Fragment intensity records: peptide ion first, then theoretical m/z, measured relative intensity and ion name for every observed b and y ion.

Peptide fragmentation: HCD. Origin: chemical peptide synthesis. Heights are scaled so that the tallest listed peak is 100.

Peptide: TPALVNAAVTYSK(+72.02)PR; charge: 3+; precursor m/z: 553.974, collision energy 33
175.119	8	y1
199.108	5	b2
236.648	1	y3++
270.145	10	b3
272.172	26	y2
280.164	2	y4++
361.695	4	y5++
383.229	10	b4
412.219	2	y6++
472.288	17	y3
482.297	12	b5
559.320	90	y4
596.340	20	b6
639.346	1	y11++
667.377	37	b7
722.383	74	y5
738.414	26	b8
823.431	100	y6
837.483	6	b9
922.499	29	y7
993.536	4	y8

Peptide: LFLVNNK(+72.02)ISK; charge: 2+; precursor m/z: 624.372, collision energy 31
147.113	9	y1
234.145	15	y2
261.160	100	b2
347.229	7	y3
374.244	24	b3
388.219	1	y6++
437.753	3	y7++
451.261	1	b7++
473.312	2	b4
494.295	5	y8++
547.345	7	y4
551.319	1	b9++
567.830	4	y9++
587.355	1	b5
661.388	9	y5
775.431	55	y6
874.499	52	y7
901.514	1	b7
987.583	55	y8
1134.652	10	y9

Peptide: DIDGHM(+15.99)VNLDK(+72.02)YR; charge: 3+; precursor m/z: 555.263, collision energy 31
175.119	100	y1
229.118	48	b2
338.182	25	y2
344.145	8	b3
632.311	27	y9++
653.325	63	y4
685.261	3	b6
718.335	59	y11++
766.409	21	y5
774.877	3	y12++
784.329	19	b7
880.452	33	y6
898.372	3	b8
979.521	11	y7
1011.456	3	b9
1126.556	9	y8

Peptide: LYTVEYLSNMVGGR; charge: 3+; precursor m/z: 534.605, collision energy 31
145.085	5	y3++
175.119	82	y1
194.619	3	y4++
232.140	7	y2
277.155	26	b2
289.162	100	y3
378.202	19	b3
388.230	67	y4
417.219	2	y8++
477.271	4	b4
519.271	36	y5
606.313	14	b5
633.314	48	y6
720.346	49	y7
769.377	5	b6
833.430	6	y8
882.461	5	b7
996.493	5	y9
1083.536	2	b9
1125.536	3	y10
1224.604	4	y11

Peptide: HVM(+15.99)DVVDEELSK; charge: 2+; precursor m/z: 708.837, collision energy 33
147.113	27	y1
234.145	64	y2
237.135	100	b2
347.229	27	y3
406.684	3	b7++
471.205	3	b8++
476.271	15	y4
499.197	12	b4
598.265	19	b5
605.314	24	y5
697.334	20	b6
720.341	14	y6
812.361	23	b7
819.409	14	y7
918.478	14	y8
941.403	25	b8
1033.505	18	y9
1070.446	39	b9
1180.540	34	y10
1183.530	8	b10
1270.562	4	b11
1279.609	8	y11

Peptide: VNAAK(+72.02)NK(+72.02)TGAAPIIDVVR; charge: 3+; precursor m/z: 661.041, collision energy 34
175.119	12	y1
187.132	2	y3++
214.119	14	b2
274.187	2	y2
285.156	11	b3
301.187	13	y5++
356.193	3	b4
373.256	12	y3
406.255	21	y7++
435.738	6	b7++
441.774	3	y8++
486.261	2	b8++
488.283	12	y4
514.772	5	b9++
550.291	2	b10++
556.309	6	b5
601.367	33	y5
670.352	3	b6
714.451	14	y6
811.504	100	y7
870.468	4	b7
882.541	17	y8
953.578	6	y9
1010.599	26	y10
1028.537	4	b9
1099.574	3	b10
1111.647	10	y11
1170.611	2	b11

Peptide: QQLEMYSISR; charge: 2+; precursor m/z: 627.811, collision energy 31
175.119	50	y1
257.124	35	b2
262.151	28	y2
370.208	12	b3
375.235	18	y3
462.267	69	y4
499.752	1	y8++
625.330	70	y5
756.371	93	y6
885.413	100	y7
998.498	89	y8
1126.556	6	y9